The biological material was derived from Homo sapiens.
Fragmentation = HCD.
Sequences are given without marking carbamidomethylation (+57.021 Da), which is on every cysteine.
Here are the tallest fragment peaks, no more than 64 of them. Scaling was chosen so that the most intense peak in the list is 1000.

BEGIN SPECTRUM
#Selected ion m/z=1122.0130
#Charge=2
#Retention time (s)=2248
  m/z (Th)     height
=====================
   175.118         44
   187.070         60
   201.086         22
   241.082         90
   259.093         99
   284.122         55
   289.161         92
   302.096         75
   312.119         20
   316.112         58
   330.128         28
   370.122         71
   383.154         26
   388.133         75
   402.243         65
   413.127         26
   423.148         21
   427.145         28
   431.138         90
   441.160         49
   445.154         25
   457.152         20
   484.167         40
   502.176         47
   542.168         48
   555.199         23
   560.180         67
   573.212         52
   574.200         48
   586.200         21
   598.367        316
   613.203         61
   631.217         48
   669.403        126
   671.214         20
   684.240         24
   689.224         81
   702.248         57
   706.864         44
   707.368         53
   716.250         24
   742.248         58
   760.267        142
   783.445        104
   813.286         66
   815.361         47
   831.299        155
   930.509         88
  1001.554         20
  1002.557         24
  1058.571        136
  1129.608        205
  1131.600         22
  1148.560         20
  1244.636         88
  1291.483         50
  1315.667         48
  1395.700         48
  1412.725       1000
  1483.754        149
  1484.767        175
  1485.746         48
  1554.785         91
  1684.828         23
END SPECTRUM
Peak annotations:
175.118 y(1) +R
289.161 y(2) +N
402.243 y(3) +I
598.367 y(5) +PV
669.403 y(6) +A
783.445 y(7) +N
930.509 y(8) +F
1001.554 y(9) +A
1058.571 y(10) +G
1129.608 y(11) +A
1244.636 y(12) +D
1315.667 y(13) +A
1412.725 y(14) +P
706.864 y(14)(2+)
1483.754 y(15) +A
1554.785 y(16) +A
302.096 b(3) +DGE
431.138 b(4) +E
560.180 b(5) +E
689.224 b(6) +E
760.267 b(7) +A
831.299 b(8) +A
1395.700 y(14)-NH3
413.127 b(4)-H2O
542.168 b(5)-H2O
671.214 b(6)-H2O
742.248 b(7)-H2O
813.286 b(8)-H2O
187.070 GE internal
201.086 EA internal
241.082 EE-H2O internal
259.093 EE internal
284.122 PAD internal
312.119 EEA-H2O internal
316.112 GEE internal
330.128 EEA internal
370.122 EEE-H2O internal
388.133 EEE internal
445.154 GEEE internal
707.368 y(14)(2+) iso1
1002.557 y(9) iso1
1484.767 y(15) iso1
Proposed sequence: DGEEEEAAPADAGAFNAPVINR, probability 0.99
Chemical formula: C94H143N27O37 | Precursor mass error: -1.1 ppm | Share of listed intensity explained: 84% | Bond coverage: 18 of 21 | Protein match: cAMP-dependent protein kinase type II-beta regulatory subunit (PRKAR2B, P31323) | Species: Homo sapiens | Measured neutral mass: 2242.011 Da | Stretches of unproven order: D1-E3, P18-V19